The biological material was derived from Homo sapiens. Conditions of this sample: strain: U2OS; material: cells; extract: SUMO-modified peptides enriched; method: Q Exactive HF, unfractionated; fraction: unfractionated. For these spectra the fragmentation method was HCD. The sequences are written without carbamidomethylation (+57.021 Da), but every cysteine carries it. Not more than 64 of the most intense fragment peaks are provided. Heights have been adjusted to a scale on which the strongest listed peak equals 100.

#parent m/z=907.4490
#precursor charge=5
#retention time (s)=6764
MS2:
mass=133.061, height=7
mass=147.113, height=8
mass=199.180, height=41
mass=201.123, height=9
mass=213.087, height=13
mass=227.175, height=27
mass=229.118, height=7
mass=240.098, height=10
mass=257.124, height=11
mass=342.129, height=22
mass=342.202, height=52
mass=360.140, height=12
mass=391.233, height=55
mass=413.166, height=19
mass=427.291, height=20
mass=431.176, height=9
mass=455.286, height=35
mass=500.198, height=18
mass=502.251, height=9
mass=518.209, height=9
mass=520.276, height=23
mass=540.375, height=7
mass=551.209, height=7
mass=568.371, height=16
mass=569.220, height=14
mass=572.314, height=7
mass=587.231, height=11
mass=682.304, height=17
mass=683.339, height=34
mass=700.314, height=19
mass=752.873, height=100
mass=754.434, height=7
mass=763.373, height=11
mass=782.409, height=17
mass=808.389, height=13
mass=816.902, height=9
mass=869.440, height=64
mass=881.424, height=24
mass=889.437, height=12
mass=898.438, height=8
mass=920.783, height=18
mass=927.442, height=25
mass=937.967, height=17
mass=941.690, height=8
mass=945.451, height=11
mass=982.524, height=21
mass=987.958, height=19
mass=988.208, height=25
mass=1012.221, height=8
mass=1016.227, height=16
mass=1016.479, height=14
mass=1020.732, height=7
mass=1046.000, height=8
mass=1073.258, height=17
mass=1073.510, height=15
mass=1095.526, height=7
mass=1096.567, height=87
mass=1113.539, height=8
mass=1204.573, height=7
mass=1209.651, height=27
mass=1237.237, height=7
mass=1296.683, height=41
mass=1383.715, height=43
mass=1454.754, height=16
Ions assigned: y1 = 147.113, y5 = 572.314, y14++ = 752.873, y14+++ = 502.251, y15++ = 816.902, y16++ = 881.424, y17++ = 937.967, y19++ = 1046.000, y25+++ = 920.783, y15-NH3++ = 808.389
Sequence: (carb)-NEKILDILGETCKSEPVKEESSELEQPFAQDTSSVGPDRK
Conf.: 60%
Lower-ranked matches: nothing close
Observed mass: 4532.209 Da